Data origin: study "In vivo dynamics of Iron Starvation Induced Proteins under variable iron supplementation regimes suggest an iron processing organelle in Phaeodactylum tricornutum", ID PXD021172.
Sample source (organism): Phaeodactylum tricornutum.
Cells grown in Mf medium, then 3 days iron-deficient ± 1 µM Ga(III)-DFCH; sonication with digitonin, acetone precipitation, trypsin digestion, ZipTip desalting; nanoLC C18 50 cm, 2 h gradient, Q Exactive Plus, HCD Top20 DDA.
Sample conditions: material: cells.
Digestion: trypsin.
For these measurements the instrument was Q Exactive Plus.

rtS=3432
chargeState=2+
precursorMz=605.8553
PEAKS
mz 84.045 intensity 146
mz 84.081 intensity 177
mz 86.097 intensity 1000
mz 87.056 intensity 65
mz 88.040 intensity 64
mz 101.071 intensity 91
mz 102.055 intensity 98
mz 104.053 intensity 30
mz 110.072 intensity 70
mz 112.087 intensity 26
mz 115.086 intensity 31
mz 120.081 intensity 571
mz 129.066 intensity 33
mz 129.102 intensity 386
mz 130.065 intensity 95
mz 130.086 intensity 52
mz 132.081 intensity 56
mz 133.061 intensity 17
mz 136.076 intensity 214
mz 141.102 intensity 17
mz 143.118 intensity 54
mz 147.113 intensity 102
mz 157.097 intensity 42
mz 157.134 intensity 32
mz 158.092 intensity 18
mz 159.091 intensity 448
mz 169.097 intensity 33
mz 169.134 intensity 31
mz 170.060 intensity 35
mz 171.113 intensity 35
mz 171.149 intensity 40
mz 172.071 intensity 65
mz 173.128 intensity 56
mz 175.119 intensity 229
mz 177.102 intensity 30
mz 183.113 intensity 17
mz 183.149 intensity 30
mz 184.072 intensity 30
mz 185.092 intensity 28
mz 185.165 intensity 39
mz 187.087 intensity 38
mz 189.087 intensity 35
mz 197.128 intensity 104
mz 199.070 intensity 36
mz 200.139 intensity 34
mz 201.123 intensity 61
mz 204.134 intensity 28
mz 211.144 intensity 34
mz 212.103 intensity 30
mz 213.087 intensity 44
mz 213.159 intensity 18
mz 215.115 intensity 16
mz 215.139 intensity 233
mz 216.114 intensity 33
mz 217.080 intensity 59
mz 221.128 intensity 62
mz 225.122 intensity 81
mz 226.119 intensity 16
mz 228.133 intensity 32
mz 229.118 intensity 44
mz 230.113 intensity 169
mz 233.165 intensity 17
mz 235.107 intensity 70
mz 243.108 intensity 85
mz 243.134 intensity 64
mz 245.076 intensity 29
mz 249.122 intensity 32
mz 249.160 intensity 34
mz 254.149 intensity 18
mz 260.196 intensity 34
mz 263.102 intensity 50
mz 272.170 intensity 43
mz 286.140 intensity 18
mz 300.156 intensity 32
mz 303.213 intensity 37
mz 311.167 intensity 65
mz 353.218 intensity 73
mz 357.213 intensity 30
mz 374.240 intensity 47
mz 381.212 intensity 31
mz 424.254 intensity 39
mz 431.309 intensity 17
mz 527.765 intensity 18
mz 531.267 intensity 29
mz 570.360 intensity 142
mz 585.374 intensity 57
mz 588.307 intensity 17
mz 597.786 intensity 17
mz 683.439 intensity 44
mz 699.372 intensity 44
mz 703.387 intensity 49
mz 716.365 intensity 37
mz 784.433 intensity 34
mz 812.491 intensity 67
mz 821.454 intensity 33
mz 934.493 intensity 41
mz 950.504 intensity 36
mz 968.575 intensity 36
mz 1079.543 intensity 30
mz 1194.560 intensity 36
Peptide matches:
#1 ELGVELPVNIK | 0.99
Mods: none | Precursor mass error: -0.7 ppm | Protein: Peptidase M20 dimerisation domain-containing protein (PHATRDRAFT_18404, B7FTE4) | Residues: 148-158 | Protein's organism: Phaeodactylum tricornutum | Precursor neutral mass: 1209.696 Da
Interpreted peaks: Imm-E-H2O = 84.045; Imm-K-NH3 = 84.081; Imm-L/I = 86.097; Imm-N = 87.056; a1 = 102.055; y1-H2O = 129.102; y1-NH3 = 130.086; y1 = 147.113; a2 = 215.139; b2-H2O = 225.122; b2 = 243.134; y2 = 260.196; internal GVE = 286.140; b3 = 300.156; y3-NH3 = 357.213; y3 = 374.240; b4-H2O = 381.212; internal LPVN = 424.254; y5 = 570.360; y6 = 683.439; y7 = 812.491; b9-NH3 = 934.493; y9 = 968.575